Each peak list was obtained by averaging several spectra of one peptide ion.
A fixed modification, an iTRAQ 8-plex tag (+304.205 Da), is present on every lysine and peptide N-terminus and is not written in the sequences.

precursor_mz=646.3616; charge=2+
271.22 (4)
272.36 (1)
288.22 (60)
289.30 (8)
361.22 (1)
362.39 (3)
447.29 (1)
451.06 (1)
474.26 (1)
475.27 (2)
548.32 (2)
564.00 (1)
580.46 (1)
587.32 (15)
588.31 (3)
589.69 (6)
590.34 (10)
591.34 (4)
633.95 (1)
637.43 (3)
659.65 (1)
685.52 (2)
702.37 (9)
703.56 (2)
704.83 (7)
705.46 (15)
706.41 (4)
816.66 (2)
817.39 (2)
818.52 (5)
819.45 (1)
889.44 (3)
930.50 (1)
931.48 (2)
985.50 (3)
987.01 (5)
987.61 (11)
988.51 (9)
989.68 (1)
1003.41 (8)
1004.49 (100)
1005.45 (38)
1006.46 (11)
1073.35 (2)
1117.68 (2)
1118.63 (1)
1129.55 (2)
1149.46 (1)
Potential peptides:
  GLDDIADIR (prob. 99%)
PTMs: only the fixed ones
Elemental formula: C48[13C]7H94N15[15N]O19
Calculated mass: 1290.7086 Da
Matched intensity: 74%
From protein: Lipoxygenase 2, chloroplastic (LOX2, P38418)
Location: 94-102
Stretches of unproven order: I8-R9
Peak assignments:
ion	m/z
y_2	288.22
y_5	587.32
y_6	702.37
b_1	362.39
b_2	475.27
b_3	590.34
b_4	705.46
b_5	818.52
b_6	889.44
b_7	1004.49
y_2-NH3	271.22
parent-H2O^2	637.43
y_5+i	588.31
b_3+i	591.34
y_6+i	703.56
b_4+i	706.41
b_5+i	819.45
b_7+i	1005.45

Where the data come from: The sample analysed here came from Arabidopsis thaliana. For these spectra the fragmentation method was CID. Fragment masses are of low resolution, good to about 0.5 m/z.